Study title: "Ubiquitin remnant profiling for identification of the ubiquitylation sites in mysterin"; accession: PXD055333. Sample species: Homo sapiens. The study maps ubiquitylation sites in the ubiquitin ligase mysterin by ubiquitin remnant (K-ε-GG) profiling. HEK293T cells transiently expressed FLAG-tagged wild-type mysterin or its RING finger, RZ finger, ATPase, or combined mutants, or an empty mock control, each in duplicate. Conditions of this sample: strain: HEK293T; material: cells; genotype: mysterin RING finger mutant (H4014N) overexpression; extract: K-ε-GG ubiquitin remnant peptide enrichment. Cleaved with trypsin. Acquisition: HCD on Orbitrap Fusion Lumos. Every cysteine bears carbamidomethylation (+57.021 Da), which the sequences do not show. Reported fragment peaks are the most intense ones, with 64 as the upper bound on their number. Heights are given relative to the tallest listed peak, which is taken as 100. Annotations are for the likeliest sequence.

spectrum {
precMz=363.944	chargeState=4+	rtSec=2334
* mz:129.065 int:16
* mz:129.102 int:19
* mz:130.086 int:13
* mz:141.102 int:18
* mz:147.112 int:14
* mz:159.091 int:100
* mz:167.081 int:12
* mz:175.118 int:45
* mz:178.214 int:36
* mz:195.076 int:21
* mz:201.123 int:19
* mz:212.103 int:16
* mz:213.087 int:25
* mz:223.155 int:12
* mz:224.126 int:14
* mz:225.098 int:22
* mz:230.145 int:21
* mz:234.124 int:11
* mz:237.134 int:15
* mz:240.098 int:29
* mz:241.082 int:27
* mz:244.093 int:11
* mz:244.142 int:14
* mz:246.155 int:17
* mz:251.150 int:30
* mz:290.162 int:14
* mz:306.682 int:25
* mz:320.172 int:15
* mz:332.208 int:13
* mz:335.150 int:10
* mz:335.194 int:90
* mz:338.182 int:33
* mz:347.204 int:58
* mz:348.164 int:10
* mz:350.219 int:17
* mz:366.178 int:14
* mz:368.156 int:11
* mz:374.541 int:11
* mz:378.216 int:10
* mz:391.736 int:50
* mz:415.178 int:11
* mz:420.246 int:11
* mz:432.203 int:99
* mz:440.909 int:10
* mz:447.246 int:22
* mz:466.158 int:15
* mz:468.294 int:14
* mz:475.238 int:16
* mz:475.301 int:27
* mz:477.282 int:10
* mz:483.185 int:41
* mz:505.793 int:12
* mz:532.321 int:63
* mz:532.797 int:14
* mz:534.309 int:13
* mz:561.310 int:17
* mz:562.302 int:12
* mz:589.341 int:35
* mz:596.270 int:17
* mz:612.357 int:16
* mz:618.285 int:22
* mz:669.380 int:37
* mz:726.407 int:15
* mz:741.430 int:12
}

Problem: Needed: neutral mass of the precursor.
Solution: Multiplying (m/z − 1.00728) by 4 gives a neutral mass of 1451.747 Da.

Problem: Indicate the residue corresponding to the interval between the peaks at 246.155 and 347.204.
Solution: The gap amounts to 101.049; the matching residue is threonine (T) at residue mass 101.048.

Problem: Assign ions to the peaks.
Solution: y1 (175.118), y2 (246.155), y3 (347.204), y4 (589.341), y5 (726.407), y6++ (420.246), b2-H2O (240.098), b2-NH3 (241.082), b3-H2O (368.156), b4-H2O (483.185), b5-H2O (596.270)

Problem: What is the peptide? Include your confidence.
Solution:
1) QEQDLLHK(+114.04)TAR (almost certain, 99%)
Probably co-isolated: HSIHWPCR/3 at m/z 364.84, with b2 (225.098), y2 (335.150), b3 (338.182), y3 (432.203), b4 (475.238), y4 (618.285)